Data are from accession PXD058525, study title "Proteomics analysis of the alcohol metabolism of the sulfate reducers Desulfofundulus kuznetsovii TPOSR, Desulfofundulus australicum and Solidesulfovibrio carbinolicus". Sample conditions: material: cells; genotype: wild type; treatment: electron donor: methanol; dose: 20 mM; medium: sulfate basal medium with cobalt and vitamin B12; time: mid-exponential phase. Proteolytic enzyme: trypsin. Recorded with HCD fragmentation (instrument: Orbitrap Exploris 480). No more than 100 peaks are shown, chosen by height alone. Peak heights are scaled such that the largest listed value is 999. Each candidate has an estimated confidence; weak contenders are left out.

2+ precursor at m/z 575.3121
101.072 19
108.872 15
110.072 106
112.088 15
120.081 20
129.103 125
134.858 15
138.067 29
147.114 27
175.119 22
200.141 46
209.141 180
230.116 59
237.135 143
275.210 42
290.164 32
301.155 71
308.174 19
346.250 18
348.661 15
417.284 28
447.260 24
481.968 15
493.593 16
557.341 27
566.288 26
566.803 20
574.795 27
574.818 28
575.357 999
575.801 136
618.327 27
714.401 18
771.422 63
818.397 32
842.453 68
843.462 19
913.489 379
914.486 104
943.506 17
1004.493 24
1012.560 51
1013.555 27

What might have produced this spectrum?
HVAAGGGTPQVR
Reliability: 99%

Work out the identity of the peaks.
175.119 y1; 714.401 y7; 771.422 y8; 842.453 y9; 913.489 y10; 1012.560 y11; 237.135 b2; 308.174 b3; 290.164 b3-H2O; 209.141 a2; 566.803 precursor-NH3++; 101.072 imm Q; 110.072 imm H; 112.088 imm R-NH3; 843.462 y9 iso1; 914.486 y10 iso1; 1013.555 y11 iso1

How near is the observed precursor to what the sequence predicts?
The error is +4.0 ppm relative to the theoretical m/z of 575.3098.